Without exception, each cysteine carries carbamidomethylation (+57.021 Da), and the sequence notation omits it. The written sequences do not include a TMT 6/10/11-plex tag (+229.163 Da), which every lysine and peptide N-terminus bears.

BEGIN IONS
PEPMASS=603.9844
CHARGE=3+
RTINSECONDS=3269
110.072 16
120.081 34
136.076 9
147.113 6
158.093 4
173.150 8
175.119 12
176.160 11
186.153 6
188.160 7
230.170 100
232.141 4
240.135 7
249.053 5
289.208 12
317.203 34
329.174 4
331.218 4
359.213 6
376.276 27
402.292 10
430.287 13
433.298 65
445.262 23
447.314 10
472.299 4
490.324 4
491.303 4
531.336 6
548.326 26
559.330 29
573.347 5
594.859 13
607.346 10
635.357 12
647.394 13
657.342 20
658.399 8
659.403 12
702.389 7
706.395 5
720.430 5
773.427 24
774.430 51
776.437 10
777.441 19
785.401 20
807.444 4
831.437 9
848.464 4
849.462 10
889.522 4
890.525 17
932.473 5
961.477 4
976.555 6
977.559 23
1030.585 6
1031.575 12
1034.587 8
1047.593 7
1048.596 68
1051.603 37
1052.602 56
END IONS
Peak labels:
376.276 y1+ +K
491.303 y2+ +D
548.326 y3+ +G
635.357 y4+ +S
706.395 y5+ +A
807.444 y6+ +T
331.218 b1+ +T
445.262 b2+ +N
657.342 b4+ +PD
785.401 b5+ +Q
932.473 b6+ +F
120.081 immonium F
230.170 intact tag
Match: TNPDQFATASGDK (99%)
Modified residues: only the fixed ones
Calculated monoisotopic mass: 1808.9310 Da
Mass error: +0.2 ppm
Bonds covered: 11 of 12
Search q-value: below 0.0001
From protein: GM21396p (tex, Q8MSF3)
Position in protein: 83-95
Neutral mass: 1808.931 Da

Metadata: Species sampled: Drosophila melanogaster. The sample: extract: iPOND streptavidin pull-down of EdU-labelled nascent chromatin; multiplexed conditions: EdU pulse and thymidine chase replicates. enzyme=trypsin. Fragmentation was done with HCD.